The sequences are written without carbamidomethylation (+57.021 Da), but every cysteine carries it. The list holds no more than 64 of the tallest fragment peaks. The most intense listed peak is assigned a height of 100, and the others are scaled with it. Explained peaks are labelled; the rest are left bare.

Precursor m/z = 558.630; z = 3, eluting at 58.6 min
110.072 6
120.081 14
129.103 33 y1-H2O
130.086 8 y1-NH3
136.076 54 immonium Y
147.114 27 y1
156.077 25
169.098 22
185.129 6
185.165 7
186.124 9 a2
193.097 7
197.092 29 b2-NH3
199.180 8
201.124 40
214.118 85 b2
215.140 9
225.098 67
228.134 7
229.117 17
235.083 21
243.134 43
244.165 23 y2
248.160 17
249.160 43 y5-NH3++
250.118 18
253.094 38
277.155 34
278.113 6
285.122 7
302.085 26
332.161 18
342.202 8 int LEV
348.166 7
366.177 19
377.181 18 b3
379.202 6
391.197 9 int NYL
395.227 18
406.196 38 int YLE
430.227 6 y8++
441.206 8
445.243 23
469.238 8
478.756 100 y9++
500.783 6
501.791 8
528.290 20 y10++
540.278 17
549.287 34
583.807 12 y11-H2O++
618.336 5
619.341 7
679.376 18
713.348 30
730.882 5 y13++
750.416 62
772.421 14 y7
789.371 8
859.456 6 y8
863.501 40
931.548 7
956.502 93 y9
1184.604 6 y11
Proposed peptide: VNYLEVPSEEKAAPK
Posterior probability: 99%
Other possibilities: none in contention
Formula: C75H120N18O25; Bonds covered: 9 of 14; Protein: LemA family protein (BSQ49_02515, A0A3Q8CSC3); Species: Liquorilactobacillus hordei; Stretches of unproven order: V1-N2, E9-A13

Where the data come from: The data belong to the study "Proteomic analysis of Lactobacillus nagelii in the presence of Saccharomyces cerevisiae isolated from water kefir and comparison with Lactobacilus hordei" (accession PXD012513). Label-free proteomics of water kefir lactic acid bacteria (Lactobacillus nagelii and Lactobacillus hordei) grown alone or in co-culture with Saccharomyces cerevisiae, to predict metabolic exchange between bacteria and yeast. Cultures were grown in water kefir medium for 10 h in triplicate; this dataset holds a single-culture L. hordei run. Conditions of this sample: organism: Liquorilactobacillus hordei; strain: TMW 1.1822; material: whole culture cells; treatment: none (single culture); time: 10 hour; medium: water kefir medium. Proteins were digested with trypsin. MS2 spectra: HCD, acquired on Q Exactive HF.